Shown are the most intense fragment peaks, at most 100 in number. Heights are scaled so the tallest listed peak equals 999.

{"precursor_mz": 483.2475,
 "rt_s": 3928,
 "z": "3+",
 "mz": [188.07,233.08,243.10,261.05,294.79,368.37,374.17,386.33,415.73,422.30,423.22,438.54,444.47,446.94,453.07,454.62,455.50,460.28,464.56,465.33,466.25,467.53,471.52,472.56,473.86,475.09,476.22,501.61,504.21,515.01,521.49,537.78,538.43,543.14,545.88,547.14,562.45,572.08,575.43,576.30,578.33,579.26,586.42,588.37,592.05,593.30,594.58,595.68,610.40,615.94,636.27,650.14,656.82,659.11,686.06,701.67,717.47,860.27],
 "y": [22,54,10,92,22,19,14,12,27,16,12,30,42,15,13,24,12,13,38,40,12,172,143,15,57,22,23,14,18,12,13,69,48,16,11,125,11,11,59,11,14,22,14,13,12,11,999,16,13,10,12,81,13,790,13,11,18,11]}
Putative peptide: MELDELEVWRK [99%]
Precursor error: +2.0 ppm
Backbone bonds with an ion: 5 of 10
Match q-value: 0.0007
Observed mass: 1446.721 Da
Annotation: 294.79 -> y4++ | 415.73 -> y6++ | 537.78 -> y8++ | 594.58 -> y9++ | 659.11 -> y10++ | 261.05 -> b2 | 650.14 -> y10-H2O++ | 233.08 -> a2

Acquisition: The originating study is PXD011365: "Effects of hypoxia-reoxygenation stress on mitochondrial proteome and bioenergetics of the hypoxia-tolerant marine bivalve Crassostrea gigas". In terms of species, the sample is from Magallana gigas. Cleavage enzyme: trypsin. Fragmentation = CID. The fragment scans are low resolution (about ±0.5 m/z).